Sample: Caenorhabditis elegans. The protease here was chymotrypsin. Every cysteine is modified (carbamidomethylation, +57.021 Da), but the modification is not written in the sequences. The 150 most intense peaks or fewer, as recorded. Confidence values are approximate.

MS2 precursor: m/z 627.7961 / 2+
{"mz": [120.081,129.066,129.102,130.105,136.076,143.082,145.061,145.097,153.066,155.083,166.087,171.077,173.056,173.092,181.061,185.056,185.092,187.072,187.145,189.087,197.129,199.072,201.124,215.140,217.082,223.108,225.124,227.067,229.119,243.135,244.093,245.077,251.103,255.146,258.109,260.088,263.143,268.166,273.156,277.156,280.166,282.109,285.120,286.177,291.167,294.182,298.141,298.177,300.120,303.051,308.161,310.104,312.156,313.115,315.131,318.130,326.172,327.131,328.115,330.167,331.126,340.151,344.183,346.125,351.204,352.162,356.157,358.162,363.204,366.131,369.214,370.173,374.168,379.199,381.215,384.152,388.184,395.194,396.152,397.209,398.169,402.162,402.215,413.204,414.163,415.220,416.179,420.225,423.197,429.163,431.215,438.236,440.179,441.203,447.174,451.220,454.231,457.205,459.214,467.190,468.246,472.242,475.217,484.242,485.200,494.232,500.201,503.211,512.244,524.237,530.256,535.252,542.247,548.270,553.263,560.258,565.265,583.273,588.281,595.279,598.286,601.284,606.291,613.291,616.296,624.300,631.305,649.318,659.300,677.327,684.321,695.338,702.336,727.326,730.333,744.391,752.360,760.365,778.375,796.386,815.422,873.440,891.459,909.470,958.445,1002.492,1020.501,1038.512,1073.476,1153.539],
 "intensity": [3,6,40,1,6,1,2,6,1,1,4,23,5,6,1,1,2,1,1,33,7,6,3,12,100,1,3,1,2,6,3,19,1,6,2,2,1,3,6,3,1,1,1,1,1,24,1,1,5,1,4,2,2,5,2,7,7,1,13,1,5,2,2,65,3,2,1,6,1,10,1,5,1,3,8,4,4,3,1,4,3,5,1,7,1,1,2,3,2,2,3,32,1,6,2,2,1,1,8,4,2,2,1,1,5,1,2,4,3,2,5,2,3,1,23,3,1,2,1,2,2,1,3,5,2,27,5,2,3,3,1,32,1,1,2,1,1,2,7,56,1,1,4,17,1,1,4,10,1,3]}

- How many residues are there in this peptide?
  12 amino acid residues.

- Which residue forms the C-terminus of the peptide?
  The residue is phenylalanine (F).

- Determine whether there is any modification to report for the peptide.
  None.

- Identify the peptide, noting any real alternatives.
  TDELTAADGSKF
Match probability: 0.99

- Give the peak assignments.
  120.081	imm(F)
143.082	AA internal
145.061	GS internal
145.097	TA-CO internal
155.083	TA-H2O internal
166.087	y1
173.056	DG internal
173.092	TA internal
187.072	AD internal
187.145	LT-CO internal
189.087	a2
197.129	LT-H2O internal
199.072	b2-H2O
215.140	LT internal
217.082	b2
225.124	EL-H2O internal
227.067	DE-H2O internal
243.135	EL internal
244.093	ADG internal
245.077	DE internal
255.146	GSK-H2O internal
258.109	AAD internal
260.088	DGS internal
268.166	LTA-H2O internal
273.156	GSK internal
277.156	y2-NH3
286.177	LTA internal
294.182	y2
315.131	AADG internal
318.130	a3
326.172	ELT-H2O internal
328.115	b3-H2O
331.126	ADGS internal
340.151	DEL-H2O internal
344.183	ELT internal
346.125	b3
358.162	DEL internal
363.204	y3-H2O
381.215	y3
388.184	DGSK internal
415.220	ELTA internal
420.225	y4-H2O
431.215	a4
438.236	y4
441.203	b4-H2O
459.214	b4
535.252	y5-H2O
542.247	b5-H2O
553.263	y5
560.258	b5
606.291	y6-H2O
624.300	y6
677.327	y7-H2O
684.321	b7-H2O
695.338	y7
702.336	b7
778.375	y8-H2O
796.386	y8
891.459	y9-H2O
909.470	y9
1020.501	y10-H2O
1038.512	y10
1153.539	y11

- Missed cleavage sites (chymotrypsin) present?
  The sequence shows 1: after L4.